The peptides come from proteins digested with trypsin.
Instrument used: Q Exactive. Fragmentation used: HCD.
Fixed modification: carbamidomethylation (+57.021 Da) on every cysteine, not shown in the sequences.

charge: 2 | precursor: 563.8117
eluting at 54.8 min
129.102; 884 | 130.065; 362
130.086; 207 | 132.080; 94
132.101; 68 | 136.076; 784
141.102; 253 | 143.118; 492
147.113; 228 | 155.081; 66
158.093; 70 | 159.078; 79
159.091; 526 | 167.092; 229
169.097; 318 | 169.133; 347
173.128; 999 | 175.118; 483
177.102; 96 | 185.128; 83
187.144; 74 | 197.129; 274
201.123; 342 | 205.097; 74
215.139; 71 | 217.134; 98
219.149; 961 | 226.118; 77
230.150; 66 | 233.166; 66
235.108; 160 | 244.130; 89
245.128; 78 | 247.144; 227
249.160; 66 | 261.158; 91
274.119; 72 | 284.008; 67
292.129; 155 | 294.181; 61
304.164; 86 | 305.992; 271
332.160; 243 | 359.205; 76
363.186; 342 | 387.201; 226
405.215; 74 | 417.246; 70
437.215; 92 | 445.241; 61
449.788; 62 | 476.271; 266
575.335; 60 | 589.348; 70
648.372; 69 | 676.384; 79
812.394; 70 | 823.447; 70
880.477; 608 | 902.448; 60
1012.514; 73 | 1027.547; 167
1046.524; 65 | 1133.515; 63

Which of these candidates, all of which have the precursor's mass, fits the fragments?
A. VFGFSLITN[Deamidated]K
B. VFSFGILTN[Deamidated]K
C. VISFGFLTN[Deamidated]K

VFGFSLITN[Deamidated]K (A). A count of matched b and y ions gives 10 for A, 7 for B and 4 for C.

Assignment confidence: strong, 90%
Fragment assignments:
a2: 219.149
y1-H2O: 129.102
y8: 880.477
y3: 363.186
y4: 476.271
y1: 147.113
b2: 247.144
y1-NH3: 130.086
y9: 1027.547
GFS internal: 292.129
y2-H2O: 244.130
b3: 304.164
y6: 676.384
GFSL internal: 405.215
GFS-H2O internal: 274.119
y7: 823.447
y5: 589.348